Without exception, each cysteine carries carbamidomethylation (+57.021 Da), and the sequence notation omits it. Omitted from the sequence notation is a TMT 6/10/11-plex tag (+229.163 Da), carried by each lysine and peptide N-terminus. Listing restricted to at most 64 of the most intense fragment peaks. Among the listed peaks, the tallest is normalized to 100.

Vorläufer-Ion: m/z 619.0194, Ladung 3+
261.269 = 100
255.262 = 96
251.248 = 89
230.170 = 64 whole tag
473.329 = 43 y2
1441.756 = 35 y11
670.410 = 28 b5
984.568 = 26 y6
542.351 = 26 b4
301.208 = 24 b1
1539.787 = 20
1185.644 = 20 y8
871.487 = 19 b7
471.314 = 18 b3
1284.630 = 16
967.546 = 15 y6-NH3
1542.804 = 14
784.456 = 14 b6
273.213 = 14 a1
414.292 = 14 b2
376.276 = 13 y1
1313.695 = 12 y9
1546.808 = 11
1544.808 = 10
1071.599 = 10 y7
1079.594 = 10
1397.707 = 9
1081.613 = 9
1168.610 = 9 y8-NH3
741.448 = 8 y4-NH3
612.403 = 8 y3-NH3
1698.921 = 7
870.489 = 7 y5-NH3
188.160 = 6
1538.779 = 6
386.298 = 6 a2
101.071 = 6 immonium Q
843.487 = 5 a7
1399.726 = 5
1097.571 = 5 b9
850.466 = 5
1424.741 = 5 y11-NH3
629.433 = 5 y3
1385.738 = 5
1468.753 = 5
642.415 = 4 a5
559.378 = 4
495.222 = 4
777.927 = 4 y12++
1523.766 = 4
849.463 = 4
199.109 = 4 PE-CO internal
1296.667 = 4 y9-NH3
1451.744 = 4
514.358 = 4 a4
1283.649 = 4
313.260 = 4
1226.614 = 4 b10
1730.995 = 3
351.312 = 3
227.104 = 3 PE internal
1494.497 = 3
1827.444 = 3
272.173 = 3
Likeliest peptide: AIGAQNSPEERPK
ID confidence: 0.99
Also possible: none
Modified residues: only the fixed ones | Chemical formula: C74[13C]8H137N21[15N]2O25 | Precursor error: -0.1 ppm | Intensity explained: 51% | Bonds covered: 11 of 12 | From protein: non-specific serine/threonine protein kinase (MGAL_10B074635, A0A8B6GG98) | Location: 204-216 | Protein's organism: Mytilus galloprovincialis | Order not shown by the fragments: P8-E9

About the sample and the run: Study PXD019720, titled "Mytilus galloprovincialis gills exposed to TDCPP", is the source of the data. The specimen is from Mytilus galloprovincialis. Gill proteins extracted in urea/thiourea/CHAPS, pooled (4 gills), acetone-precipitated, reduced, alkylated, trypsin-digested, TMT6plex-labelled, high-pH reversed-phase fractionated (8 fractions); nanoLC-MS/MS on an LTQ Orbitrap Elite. Conditions of this sample: run type: fraction series; material: gills; mixed conditions: control, solvent control (acetone) and TDCPP 10 µg/L at 7 and 28 days; extract: high pH reversed-phase peptide fraction; fraction: fraction 4. Protease: trypsin. Measured on LTQ Orbitrap Elite.